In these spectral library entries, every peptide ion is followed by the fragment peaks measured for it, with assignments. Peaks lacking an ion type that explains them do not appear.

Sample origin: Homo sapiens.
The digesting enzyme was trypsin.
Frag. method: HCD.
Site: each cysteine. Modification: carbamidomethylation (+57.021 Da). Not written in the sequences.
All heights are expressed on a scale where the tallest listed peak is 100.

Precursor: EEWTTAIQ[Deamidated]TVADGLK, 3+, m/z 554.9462
129.102, 10 y1-H2O
130.086, 11 y1-NH3
147.113, 19 y1
159.091, 58 W immonium
173.092, 7 internal TA
173.128, 16 internal TV-CO
185.092, 14 internal TT-H2O
201.123, 7 internal TV
203.102, 5 internal TT
215.139, 8 internal IQ[Deamidated]-CO
231.097, 15 a2
241.082, 13 b2-H2O
243.134, 11 internal IQ[Deamidated]
244.093, 10 internal ADG
256.129, 12 internal TTA-H2O
259.092, 15 b2
260.139, 5 internal WT-CO
260.197, 5 y2
274.139, 6 internal TTA
288.135, 6 internal WT
317.218, 54 y3
357.177, 5 internal ADGL
427.160, 12 b3-H2O
432.245, 32 y4
445.170, 7 b3
464.262, 6 y9-H2O++
485.274, 5 y5-H2O
503.282, 100 y5
528.208, 9 b4-H2O
602.350, 47 y6
629.255, 9 b5-H2O
690.310, 5 a6
700.292, 24 b6-H2O
703.398, 90 y7
718.303, 20 b6
814.430, 41 y8-H2O
832.440, 64 y8
927.515, 11 y9-H2O
945.528, 10 y9
998.553, 8 y10-H2O
Conf.: secure

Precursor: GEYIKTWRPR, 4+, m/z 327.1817
136.076, 47 Y immonium
159.076, 23 a2
175.119, 5 y1
187.071, 10 b2
242.186, 2 internal IK
249.160, 24 internal YI-CO
272.172, 5 y2
277.156, 2 internal YI
281.837, 4 y6+++
307.679, 10 y4++
319.531, 7 y7+++
349.199, 2 y5-H2O++
358.203, 39 y5++
373.885, 37 y8+++
413.244, 5 y6-H2O++
413.739, 13 y6-NH3++
416.899, 2 y9+++
422.251, 100 y6++
469.788, 2 y7-H2O++
470.281, 4 y7-NH3++
478.793, 49 y7++
560.323, 2 y8++
597.325, 4 y4-NH3
614.352, 3 y4
698.373, 6 y5-NH3
715.400, 5 y5
Conf.: secure